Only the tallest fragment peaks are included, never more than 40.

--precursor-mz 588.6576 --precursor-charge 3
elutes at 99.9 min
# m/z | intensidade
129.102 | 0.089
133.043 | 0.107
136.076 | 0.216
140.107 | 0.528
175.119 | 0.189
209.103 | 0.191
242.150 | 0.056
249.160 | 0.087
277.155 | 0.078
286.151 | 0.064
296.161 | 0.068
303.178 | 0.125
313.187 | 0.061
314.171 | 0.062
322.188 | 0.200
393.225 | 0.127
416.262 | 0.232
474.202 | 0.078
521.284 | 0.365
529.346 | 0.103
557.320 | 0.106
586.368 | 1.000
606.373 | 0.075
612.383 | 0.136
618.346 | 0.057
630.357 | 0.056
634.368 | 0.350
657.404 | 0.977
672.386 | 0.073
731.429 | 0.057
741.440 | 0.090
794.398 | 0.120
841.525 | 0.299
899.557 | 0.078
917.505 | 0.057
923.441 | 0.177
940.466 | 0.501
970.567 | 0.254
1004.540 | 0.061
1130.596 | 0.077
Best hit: AHIAQLC[Carbamidomethyl]EK[Propionyl]AGLLQR
Probability correct: 90%
PTMs: carbamidomethylation on C7 and propionylation on K9 | Calculated monoisotopic mass: 1762.9512 Da | Share of listed intensity explained: 70% | Bonds covered: 13 of 14 | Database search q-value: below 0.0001 | Protein: Clathrin heavy chain 1 (CLTC, Q00610) | Taxon: Homo sapiens | Neutral mass: 1762.951 Da | Stretches of unproven order: A1-H2
Fragment assignments: 133.043 immonium C(cam), 175.119 y1, 209.103 b2, 242.150 internal QL, 286.151 y2-NH3, 296.161 internal EK[Propionyl]-H2O, 303.178 y2, 313.187 internal IAQ, 314.171 internal EK[Propionyl], 322.188 b3, 393.225 b4, 416.262 y3, 474.202 internal C[Carbamidomethyl]EK[Propionyl], 521.284 b5, 529.346 y4, 586.368 y5, 606.373 a6, 634.368 b6, 657.404 y6, 794.398 b7, 841.525 y7, 923.441 b8, 970.567 y8, 1130.596 y9

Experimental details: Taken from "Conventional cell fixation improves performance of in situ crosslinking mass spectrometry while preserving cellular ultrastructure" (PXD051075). The study covers Escherichia coli and Homo sapiens. Sample details: strain: A549; material: cells; treatment: no fixation; dose: 1 mM labeling reagent; time: 30 min labeling; medium: Ham's F-12K with 10% FBS. Enzymatic digestion was performed using trypsin. The fragmentation method was HCD, and the measurements were made on Orbitrap Eclipse.